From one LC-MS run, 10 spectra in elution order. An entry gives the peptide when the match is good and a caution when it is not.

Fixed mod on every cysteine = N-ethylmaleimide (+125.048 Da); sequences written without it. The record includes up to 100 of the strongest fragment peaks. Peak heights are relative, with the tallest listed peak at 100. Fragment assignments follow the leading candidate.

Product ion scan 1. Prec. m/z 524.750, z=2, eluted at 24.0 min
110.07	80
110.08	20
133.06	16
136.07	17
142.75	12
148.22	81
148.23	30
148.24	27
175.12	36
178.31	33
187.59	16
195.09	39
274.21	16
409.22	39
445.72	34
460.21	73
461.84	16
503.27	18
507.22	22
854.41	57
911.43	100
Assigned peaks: none made
Call: no peptide assigned

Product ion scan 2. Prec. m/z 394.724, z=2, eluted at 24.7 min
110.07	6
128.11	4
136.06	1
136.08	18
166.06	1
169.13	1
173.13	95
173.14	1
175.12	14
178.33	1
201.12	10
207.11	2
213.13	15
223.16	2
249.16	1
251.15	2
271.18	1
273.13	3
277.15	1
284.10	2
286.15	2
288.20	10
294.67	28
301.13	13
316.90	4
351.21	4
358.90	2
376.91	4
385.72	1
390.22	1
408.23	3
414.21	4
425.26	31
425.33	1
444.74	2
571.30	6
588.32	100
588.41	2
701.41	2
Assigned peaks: none made
Call: none found

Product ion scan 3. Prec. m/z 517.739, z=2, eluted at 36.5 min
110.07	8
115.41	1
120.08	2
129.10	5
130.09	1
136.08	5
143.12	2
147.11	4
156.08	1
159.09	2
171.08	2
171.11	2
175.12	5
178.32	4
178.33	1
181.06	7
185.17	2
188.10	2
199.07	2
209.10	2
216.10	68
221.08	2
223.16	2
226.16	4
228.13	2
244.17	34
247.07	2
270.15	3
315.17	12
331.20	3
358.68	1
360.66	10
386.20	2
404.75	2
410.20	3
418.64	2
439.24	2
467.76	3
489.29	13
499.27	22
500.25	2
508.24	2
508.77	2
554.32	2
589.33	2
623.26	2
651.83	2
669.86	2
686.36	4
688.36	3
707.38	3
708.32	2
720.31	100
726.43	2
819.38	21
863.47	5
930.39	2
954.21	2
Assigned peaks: 175.12 [y(1)] | 623.26 [y(4)] | 720.31 [y(5)] | 360.66 [y(5)++] | 819.38 [y(6)] | 410.20 [y(6)++] | 216.10 [b(2)] | 315.17 [b(3)] | 199.07 [b(2)-NH3] | 188.10 [a(2)] | 228.13 [internal-QV] | 136.08 [imm Y]
Call: SQVPYCGR
How sure: 0.45

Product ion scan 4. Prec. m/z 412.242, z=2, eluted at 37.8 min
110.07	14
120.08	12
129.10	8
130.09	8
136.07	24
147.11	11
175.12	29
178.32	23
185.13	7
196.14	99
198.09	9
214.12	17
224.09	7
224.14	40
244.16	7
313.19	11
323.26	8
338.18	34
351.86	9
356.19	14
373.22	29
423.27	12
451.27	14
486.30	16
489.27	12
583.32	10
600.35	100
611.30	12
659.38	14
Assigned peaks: none made
Call: no confident match

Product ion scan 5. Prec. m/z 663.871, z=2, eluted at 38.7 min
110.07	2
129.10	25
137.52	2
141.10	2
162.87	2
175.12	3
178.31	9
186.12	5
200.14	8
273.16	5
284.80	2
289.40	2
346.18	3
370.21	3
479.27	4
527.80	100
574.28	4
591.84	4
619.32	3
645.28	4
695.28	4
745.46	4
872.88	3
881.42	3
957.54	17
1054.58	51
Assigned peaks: none made
Call: unknown

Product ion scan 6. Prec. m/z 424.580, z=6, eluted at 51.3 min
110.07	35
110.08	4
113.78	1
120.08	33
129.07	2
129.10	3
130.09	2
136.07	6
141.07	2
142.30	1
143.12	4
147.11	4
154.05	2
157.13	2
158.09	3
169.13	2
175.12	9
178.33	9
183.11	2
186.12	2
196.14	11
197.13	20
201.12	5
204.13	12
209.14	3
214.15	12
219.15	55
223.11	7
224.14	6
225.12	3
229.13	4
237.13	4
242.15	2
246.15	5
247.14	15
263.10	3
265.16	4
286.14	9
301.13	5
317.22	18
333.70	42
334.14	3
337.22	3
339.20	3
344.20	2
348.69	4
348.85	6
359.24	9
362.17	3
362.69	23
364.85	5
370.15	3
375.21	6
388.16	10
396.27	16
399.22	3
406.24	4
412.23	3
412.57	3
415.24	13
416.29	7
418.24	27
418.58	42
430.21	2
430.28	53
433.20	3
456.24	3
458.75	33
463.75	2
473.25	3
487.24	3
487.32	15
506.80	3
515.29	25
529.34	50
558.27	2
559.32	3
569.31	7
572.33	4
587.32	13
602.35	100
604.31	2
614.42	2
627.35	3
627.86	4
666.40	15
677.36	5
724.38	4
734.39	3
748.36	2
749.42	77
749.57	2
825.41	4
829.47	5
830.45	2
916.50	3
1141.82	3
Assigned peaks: none made
Call: unknown

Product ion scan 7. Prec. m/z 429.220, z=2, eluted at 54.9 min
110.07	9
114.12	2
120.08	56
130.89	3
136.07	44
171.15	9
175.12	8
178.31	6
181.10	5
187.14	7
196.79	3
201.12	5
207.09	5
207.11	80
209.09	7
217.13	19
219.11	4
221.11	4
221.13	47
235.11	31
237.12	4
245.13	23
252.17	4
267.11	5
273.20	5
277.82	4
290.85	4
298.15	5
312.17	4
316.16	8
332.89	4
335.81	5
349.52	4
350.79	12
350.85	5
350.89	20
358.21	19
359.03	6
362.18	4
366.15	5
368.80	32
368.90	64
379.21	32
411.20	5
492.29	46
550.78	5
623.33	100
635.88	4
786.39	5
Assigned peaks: none made
Call: no peptide assigned

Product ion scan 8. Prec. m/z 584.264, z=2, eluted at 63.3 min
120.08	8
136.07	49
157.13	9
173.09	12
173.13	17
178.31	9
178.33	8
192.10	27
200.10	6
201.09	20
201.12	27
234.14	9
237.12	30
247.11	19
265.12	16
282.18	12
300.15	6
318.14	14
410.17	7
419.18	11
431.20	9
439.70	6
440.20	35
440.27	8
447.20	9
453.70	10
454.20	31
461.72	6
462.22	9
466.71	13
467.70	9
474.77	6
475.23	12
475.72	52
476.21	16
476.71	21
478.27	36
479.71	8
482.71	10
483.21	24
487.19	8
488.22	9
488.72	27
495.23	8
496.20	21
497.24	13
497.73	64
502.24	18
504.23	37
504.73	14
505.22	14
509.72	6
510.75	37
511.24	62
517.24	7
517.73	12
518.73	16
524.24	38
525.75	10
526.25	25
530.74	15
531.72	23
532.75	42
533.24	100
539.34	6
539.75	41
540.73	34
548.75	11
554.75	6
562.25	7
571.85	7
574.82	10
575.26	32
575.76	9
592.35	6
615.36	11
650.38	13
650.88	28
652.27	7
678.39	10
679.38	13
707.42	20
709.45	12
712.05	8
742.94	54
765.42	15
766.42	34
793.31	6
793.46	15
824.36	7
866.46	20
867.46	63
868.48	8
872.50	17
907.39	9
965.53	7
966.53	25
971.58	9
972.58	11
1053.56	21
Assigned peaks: none made
Call: not identified

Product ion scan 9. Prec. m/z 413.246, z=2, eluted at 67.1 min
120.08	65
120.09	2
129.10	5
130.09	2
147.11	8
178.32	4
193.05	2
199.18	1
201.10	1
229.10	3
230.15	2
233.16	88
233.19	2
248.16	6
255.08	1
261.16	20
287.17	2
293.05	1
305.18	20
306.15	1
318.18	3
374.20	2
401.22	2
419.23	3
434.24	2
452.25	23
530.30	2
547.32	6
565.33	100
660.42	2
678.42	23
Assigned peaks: 147.11 [y(1)] | 248.16 [y(2)] | 305.18 [y(3)] | 452.25 [y(4)] | 565.33 [y(5)] | 678.42 [y(6)] | 261.16 [b(2)] | 129.10 [y(1)-H2O] | 130.09 [y(1)-NH3] | 230.15 [y(2)-H2O] | 287.17 [y(3)-H2O] | 434.24 [y(4)-H2O] | 547.32 [y(5)-H2O] | 233.16 [a(2)] | 306.15 [internal-FGT] | 318.18 [internal-LFG] | 419.23 [internal-LFGT] | 120.08 [imm F]
Call: FILFGTK
How sure: 0.90
PTMs: none

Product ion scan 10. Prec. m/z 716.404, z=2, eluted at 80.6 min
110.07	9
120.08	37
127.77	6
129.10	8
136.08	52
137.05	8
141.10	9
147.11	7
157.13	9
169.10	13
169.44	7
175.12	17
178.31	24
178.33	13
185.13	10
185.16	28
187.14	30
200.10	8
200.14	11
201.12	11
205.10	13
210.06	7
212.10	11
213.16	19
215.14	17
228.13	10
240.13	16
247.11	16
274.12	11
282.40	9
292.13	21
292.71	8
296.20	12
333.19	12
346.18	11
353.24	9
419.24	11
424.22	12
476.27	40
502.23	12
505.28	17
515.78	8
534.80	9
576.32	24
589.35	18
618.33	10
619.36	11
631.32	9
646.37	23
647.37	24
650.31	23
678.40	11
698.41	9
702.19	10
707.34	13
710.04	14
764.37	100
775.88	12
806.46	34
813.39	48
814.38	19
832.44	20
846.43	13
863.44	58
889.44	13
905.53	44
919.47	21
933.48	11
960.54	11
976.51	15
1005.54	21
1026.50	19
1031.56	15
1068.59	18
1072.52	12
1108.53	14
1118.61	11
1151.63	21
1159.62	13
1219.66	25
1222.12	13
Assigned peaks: none made
Call: unidentified

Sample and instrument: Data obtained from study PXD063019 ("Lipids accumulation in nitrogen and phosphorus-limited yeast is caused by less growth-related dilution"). Species listed for the study: Yarrowia lipolytica and Rhodotorula toruloides. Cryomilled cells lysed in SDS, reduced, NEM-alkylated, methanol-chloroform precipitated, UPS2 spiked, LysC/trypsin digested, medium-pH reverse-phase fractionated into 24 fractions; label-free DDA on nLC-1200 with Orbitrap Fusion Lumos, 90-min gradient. Conditions of this sample: strain: IFO0880; material: cells; method: label-free data-dependent acquisition, Orbitrap Fusion Lumos. Peptides were generated by digestion with trypsin. Fragmentation mode: HCD.